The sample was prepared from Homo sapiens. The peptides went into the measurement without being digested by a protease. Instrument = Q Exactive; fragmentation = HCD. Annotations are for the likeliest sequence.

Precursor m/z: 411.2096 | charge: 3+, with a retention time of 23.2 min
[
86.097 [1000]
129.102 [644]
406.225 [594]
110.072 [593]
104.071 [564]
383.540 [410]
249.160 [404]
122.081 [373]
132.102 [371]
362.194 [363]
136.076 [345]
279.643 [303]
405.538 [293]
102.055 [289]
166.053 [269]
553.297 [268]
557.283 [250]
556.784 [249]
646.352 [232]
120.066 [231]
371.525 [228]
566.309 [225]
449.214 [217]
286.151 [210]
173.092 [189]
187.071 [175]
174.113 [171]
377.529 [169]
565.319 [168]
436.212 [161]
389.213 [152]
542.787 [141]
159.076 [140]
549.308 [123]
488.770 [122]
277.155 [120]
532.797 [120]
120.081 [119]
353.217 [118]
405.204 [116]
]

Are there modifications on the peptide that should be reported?
No modification to report.

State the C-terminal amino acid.
That is threonine (T).

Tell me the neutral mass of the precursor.
A neutral mass of 1230.607 Da follows from (m/z − 1.00728) × 3.

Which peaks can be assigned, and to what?
120.07 -> y1 | 646.35 -> y5 | 286.15 -> b2 | 449.21 -> b3 | 436.21 -> b6^2+ | 556.78 -> b8^2+ | 102.06 -> y1-18 | 405.20 -> precursor-18^3+ | 405.54 -> precursor-17^3+ | 86.10 -> immonium L/I | 110.07 -> immonium H | 136.08 -> immonium Y | 557.28 -> b8^2+ M+1

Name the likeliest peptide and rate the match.
REYHERLQT
Reliability: 99%
Runners-up: none

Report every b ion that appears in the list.
b2, b3, b6 and b8.